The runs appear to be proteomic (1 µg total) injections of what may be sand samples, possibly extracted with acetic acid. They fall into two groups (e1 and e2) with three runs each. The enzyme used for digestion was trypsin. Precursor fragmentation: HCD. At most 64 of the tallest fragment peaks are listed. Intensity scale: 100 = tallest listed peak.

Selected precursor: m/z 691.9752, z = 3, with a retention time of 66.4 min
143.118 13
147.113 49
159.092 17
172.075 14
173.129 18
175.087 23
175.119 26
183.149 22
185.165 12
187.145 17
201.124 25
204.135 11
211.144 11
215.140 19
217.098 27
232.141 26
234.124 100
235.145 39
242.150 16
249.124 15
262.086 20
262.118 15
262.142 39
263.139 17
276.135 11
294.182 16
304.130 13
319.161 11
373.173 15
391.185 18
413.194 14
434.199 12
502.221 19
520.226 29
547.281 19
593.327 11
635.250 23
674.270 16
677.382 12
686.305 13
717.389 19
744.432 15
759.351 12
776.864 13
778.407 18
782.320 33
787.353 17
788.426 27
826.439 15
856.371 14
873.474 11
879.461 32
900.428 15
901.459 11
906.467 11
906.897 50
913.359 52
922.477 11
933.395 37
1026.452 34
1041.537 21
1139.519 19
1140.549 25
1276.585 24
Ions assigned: [(147.11, "y1"), (234.12, "a2"), (262.12, "b2"), (262.14, "y2"), (373.17, "y3-H2O"), (391.19, "y3"), (413.19, "internal FQH"), (502.22, "y4-H2O"), (520.23, "y4"), (635.25, "y5"), (686.31, "precursor-NH3³⁺"), (782.32, "y6"), (856.37, "y13²⁺"), (906.90, "b14²⁺"), (913.36, "y7"), (1026.45, "y8"), (1139.52, "y9"), (1276.59, "y10")]
Rank 1: NFTC[Carbamidomethyl]FQHLIMFDEEDK 99%
Modified residues: carbamidomethylation on C4
Monoisotopic mass: 2072.8972 Da
Share of listed intensity explained: 41%
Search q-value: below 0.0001